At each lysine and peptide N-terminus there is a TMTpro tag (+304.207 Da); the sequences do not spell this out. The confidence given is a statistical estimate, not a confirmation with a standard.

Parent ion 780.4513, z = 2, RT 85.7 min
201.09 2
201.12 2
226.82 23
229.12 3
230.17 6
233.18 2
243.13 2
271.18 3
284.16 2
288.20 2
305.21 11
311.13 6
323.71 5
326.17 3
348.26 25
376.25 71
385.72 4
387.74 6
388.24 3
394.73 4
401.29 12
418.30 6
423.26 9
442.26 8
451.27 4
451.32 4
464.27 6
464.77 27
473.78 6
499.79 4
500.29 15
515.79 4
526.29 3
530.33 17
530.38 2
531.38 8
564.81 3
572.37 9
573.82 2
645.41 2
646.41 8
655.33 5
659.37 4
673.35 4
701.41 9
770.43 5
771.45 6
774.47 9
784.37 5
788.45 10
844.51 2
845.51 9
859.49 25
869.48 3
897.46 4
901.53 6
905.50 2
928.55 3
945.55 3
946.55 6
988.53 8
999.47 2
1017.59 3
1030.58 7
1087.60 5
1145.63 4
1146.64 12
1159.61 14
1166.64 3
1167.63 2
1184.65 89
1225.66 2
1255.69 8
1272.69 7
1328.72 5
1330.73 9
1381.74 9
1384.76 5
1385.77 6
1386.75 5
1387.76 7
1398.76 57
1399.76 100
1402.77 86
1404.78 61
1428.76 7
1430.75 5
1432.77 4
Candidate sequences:
  APVESLEELIR (confidence 99%)
Molecular formula: C63[13C]7H119N15[15N]2O22 | Theoretical neutral mass: 1558.8891 Da | Precursor mass error: -0.7 ppm | Matched intensity: 37% | Backbone bonds with an ion: 10 of 10 | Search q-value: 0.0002 | From protein: Endonuclease III (nth, Q6MQ89) | Location: 79-89 | Protein's organism: Bdellovibrio bacteriovorus | Observed mass: 1558.888 Da | Order not fixed by the main ion series: none
Assignments: {"y10": 1184.65, "b1": 376.25, "a1": 348.26, "y7": 859.49, "y4": 530.33, "b8": 1159.61, "y3": 401.29, "whole tag": 305.21, "b5": 788.45, "b4": 701.41, "b3": 572.37, "y8": 988.53, "b7": 1030.58, "b9": 1272.69, "b6": 901.53, "b10": 1385.77, "prec-H2O++": 771.45, "y9": 1087.60, "b5-H2O": 770.43, "internal PVESLE": 655.33, "y5": 659.37, "y10-H2O": 1166.64, "y2-NH3": 271.18, "internal PVE": 326.17, "internal PVESL": 526.29, "y10-NH3": 1167.63, "y2": 288.20}

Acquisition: Sampled organism(s): Bdellovibrio bacteriovorus HD100. The sample: strain: HD100 and K-12 MG1655; material: cell pellet; genotype: wild type; medium: Ca/HEPES buffer. Protein digestion was performed with trypsin. Source instrument: Orbitrap Fusion Lumos.